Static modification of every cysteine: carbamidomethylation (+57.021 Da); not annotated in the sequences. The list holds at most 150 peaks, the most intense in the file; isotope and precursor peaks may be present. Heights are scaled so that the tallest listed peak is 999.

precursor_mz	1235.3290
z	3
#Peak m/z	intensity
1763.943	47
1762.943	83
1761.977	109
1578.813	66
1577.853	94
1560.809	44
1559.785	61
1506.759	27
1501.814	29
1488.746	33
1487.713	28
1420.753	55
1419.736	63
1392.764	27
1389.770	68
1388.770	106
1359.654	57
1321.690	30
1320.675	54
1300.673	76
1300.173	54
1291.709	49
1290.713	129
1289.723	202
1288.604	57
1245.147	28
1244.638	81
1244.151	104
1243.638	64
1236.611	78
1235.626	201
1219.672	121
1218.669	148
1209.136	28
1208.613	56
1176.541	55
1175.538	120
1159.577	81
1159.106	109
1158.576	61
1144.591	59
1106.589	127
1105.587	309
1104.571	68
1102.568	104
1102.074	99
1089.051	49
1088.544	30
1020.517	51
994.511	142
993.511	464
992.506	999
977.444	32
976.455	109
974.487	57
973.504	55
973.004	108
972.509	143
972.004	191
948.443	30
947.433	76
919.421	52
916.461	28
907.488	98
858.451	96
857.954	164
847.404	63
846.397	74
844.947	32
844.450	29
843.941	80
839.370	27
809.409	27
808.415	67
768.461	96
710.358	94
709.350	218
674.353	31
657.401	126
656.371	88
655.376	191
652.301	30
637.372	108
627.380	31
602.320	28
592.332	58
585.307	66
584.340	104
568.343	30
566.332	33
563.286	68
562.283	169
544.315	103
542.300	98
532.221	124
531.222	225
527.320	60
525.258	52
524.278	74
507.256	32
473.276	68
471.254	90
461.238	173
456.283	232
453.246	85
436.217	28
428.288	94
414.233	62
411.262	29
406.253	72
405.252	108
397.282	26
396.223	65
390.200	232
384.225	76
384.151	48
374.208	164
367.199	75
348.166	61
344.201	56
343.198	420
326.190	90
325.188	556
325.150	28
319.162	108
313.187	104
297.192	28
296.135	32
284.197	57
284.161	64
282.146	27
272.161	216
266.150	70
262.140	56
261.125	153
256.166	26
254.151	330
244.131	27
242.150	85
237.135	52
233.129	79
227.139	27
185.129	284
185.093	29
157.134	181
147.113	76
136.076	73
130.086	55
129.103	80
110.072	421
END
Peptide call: ALSAIQAIAQHSEVSAHVEPYLVALLPSVFTAAGDK - confident
Modified residues: none; Formula: C168H267N43O51; Monoisotopic mass: 3702.9621 Da; Precursor error: +0.8 ppm; Bond coverage: 28 of 35; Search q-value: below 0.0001; Order not fixed by the main ion series: A1-L2, A9-E13, S15-A16, P27-S28
Peak labels: {"147.11": "y1", "262.14": "y2", "319.16": "y3", "390.20": "y4", "461.24": "y5", "562.28": "y6", "709.35": "y7", "808.42": "y8", "992.51": "y10", "1105.59": "y11", "1218.67": "y12", "1289.72": "y13", "1388.77": "y14", "1761.98": "y17", "1560.81": "y30^2", "185.13": "b2", "272.16": "b3", "343.20": "b4", "456.28": "b5", "584.34": "b6", "655.38": "b7", "768.46": "b8", "1320.68": "b13", "1419.74": "b14", "1577.85": "b16", "857.95": "b17^2", "907.49": "b18^2", "972.00": "b19^2", "1020.52": "b20^2", "1102.07": "b21^2", "1243.64": "b24^2", "1300.17": "b25^2", "129.10": "y1-18", "130.09": "y1-17", "244.13": "y2-18", "974.49": "y10-18", "1088.54": "y11-17", "254.15": "b3-18", "325.19": "b4-18", "566.33": "b6-18", "637.37": "b7-18", "157.13": "a2", "428.29": "a5", "627.38": "a7", "185.09": "int. PS", "233.13": "int. PY-28", "237.14": "int. HV", "242.15": "int. IQ", "256.17": "int. AIA", "261.13": "int. PY", "266.15": "int. PSV-18", "284.16": "int. PSV", "284.20": "int. LVA", "296.14": "int. SAH", "313.19": "int. AIQ", "374.21": "int. PYL", "384.23": "int. AIQA", "397.28": "int. LVAL", "411.26": "int. LLPS", "473.28": "int. PYLV", "544.32": "int. PYLVA", "657.40": "int. PYLVAL", "110.07": "Imm-H", "136.08": "Imm-Y", "326.19": "b4-18 isotope", "344.20": "b4 isotope", "563.29": "y6 isotope", "710.36": "y7 isotope", "858.45": "b17^2 isotope", "972.51": "b19^2 isotope", "973.00": "b19^2 2nd isotope", "973.50": "b19^2 3rd isotope", "993.51": "y10 isotope", "994.51": "y10 2nd isotope", "1102.57": "b21^2 isotope", "1106.59": "y11 isotope", "1219.67": "y12 isotope", "1300.67": "b25^2 isotope", "1321.69": "b13 isotope", "1389.77": "y14 isotope"}

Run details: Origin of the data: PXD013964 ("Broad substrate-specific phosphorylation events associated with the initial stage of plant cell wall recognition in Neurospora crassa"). Species of origin: Neurospora crassa. Experimental condition: strain: FGSC 2489; genotype: wild type; medium: Vogel's salts, pre-grown on 2% sucrose; treatment: cellobiose; dose: 0.5%; time: 2 minute. The peptides come from proteins digested with trypsin. What were the spectra measured on? Q Exactive.